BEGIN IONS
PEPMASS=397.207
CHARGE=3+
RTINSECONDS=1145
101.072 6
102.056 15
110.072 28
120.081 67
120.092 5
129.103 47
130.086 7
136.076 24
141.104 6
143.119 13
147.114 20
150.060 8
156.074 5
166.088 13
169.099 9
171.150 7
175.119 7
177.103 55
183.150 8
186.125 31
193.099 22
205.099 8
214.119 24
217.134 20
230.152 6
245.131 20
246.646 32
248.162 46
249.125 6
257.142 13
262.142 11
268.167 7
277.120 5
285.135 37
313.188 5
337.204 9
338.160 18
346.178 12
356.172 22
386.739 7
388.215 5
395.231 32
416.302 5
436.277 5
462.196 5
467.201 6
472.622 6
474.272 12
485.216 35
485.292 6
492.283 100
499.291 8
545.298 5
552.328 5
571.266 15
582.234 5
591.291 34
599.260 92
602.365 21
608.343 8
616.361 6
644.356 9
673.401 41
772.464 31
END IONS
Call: HFAENVPFTK
Conf.: secure
Calculated mass: 1188.5928 Da; Backbone bonds with an ion: 8 of 9; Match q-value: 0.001; Protein: SipL SPOCS domain-containing protein (SAMN02745219_03232, A0A1M6LSZ6); Measured neutral mass: 1188.599 Da
Annotation:
mz,ion
102.056,E immonium
110.072,H immonium
120.081,F immonium
129.103,y1-H2O
130.086,y1-NH3
147.114,y1
186.125,internal NV-CO
214.119,internal NV
217.134,internal PF-CO
230.152,y2-H2O
245.131,internal PF
246.646,y4^2
248.162,y2
249.125,internal FT
257.142,a2
285.135,b2
338.160,b3-H2O
346.178,internal PFT
356.172,b3
395.231,y3
467.201,b4-H2O
474.272,y4-H2O
485.216,b4
492.283,y4
571.266,a5
582.234,b5-NH3
599.260,b5

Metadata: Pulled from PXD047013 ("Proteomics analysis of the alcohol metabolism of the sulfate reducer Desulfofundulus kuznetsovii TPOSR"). The sample under study is from Desulfofundulus sp. TPOSR. Experimental condition: strain: TPOSR (DSM 110707); genome: GCF_011393055.1; material: cells; treatment: methanol (20 mM) as electron donor; time: mid-exponential phase. The enzyme used for digestion was trypsin. Acquired on Orbitrap Exploris 480 with HCD.